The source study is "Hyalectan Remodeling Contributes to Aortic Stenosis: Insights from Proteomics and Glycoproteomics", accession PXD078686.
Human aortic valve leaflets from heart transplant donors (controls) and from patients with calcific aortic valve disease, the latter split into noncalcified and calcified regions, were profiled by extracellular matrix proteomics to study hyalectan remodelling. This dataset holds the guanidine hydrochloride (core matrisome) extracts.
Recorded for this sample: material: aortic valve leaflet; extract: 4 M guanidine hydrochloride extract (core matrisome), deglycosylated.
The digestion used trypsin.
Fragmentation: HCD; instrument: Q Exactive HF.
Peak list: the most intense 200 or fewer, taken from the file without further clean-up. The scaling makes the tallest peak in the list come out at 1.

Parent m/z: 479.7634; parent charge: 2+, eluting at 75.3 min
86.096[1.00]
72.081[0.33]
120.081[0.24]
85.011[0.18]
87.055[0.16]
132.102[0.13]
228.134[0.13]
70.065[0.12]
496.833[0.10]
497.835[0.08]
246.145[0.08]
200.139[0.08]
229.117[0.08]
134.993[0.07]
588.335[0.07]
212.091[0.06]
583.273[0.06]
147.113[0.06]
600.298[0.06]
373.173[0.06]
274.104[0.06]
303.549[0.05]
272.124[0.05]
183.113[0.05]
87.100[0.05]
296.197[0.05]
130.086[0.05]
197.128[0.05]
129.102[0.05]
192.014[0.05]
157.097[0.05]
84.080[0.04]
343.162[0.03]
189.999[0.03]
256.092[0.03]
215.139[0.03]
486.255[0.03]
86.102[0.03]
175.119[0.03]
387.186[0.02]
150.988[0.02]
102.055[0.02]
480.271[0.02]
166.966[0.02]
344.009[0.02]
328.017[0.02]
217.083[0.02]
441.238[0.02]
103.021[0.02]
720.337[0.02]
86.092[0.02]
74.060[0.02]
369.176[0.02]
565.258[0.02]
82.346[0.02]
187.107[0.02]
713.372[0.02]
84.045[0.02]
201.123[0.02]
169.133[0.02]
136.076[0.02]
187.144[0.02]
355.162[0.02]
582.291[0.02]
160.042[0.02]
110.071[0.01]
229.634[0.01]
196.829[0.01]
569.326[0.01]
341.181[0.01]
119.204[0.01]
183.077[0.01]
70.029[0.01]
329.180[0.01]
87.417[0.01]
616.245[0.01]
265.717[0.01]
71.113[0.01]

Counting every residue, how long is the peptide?
9 residues.

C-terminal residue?
Leucine or isoleucine [L/I].

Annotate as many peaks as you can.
{"72.08": "Imm-V", "74.06": "Imm-T", "86.10": "Imm-L/I", "87.06": "Imm-N", "87.10": "Imm-L/I+i", "129.10": "a2", "132.10": "y1", "157.10": "b2", "187.14": "int TL-28", "197.13": "int TL-18", "215.14": "int TL", "217.08": "int DT", "228.13": "y2-18", "229.12": "y2-17", "246.15": "y2", "256.09": "int GDT-18", "272.12": "b3", "274.10": "int GDT", "329.18": "int TLN", "355.16": "b4-18", "373.17": "b4", "387.19": "int GDTL", "486.26": "b5", "569.33": "y5-17", "582.29": "b6-18", "583.27": "b6-17", "600.30": "b6"}

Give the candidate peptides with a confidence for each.
VGDTLNLNL (99%)

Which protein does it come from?
Complement C4-A (C4A, P0C0L4), residues 485 to 493 (not unique: other genes encoding it, 1).